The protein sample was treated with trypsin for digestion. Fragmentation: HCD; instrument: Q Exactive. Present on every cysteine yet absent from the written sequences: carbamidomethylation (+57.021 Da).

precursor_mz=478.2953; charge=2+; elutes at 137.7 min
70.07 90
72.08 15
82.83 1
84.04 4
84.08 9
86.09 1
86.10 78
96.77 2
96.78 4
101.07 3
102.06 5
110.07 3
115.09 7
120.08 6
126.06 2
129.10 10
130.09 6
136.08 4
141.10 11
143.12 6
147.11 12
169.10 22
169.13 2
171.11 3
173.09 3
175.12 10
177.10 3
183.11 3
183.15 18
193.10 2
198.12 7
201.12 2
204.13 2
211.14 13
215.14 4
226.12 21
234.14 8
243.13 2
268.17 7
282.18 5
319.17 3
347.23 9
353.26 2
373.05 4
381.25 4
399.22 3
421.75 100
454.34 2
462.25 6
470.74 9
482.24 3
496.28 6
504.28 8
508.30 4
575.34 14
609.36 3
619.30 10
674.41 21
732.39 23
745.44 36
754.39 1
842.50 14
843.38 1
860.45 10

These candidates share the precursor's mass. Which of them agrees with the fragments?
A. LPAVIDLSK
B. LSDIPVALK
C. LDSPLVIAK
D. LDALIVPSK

It is A, LPAVIDLSK. b and y ions matched in the spectrum: 13 for A, 4 for B, 3 for C and 4 for D.

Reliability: 99%
Fragment ions: y8^2+ (421.75), imm(P) (70.07), imm(L/I) (86.10), y7 (745.44), int. PA (169.10), y6 (674.41), a2 (183.15), imm(V) (72.08), y8 (842.50), y5 (575.34), b2 (211.14), y1 (147.11), int. PA-CO (141.10), y1-H2O (129.10), imm(K-NH3) (84.08), y3 (347.23), y2 (234.14), int. PAV (268.17), y4 (462.25), y1-NH3 (130.09), int. AV-CO (143.12), int. PAVID (496.28), b3 (282.18), b4 (381.25), int. LS-H2O (183.11), int. AVID (399.22), int. AV (171.11), b6 (609.36), int. LS (201.12), a4 (353.26)